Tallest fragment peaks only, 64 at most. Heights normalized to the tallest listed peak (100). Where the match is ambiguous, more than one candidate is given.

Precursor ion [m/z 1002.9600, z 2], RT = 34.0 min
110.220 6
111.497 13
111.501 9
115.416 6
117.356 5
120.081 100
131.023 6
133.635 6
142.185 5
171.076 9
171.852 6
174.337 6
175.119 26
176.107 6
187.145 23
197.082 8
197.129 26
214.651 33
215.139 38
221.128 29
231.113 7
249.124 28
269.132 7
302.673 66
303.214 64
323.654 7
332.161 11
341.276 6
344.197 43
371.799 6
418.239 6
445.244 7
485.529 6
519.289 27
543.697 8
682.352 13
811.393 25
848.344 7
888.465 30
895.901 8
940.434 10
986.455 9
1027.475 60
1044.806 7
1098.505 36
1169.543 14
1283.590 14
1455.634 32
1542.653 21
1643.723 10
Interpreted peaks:
120.081	F immonium
187.145	a(2)
197.129	b(2)-H2O
215.139	b(2)
221.128	int. TF-CO
231.113	int. TF-H2O
249.124	int. TF
303.214	y(2)
344.197	b(3)-H2O
418.239	y(3)
445.244	b(4)-H2O
519.289	y(4)
682.352	y(5)
811.393	y(6)
895.901	y(16)²⁺
940.434	y(7)
1027.475	y(8)
1098.505	y(9)
1169.543	y(10)
1283.590	y(11)
1455.634	y(13)
1542.653	y(14)
1643.723	y(15)
Match: ITFTSGDNAASEEYTDRK
Conf.: 99%
Elemental formula: C84H129N23O34
Calculated monoisotopic mass: 2003.9072 Da
Precursor error: -0.9 ppm
Explained intensity: 67%
Cleavages seen: 14 of 17
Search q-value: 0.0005

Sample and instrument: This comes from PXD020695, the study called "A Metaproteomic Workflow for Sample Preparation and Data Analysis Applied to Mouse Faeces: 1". Methodological study of metaproteomics on mouse faeces, assessing sample preparation (with or without low speed centrifugation to remove debris) and data analysis strategies such as metagenome-derived versus single-organism databases and one- versus two-step searches. Metaproteome results are compared with metagenome taxonomy and function. The sample: organism: mouse gut metagenome; material: faeces. Protein digestion was performed with trypsin. Instrument and fragmentation method: Q Exactive HF, HCD.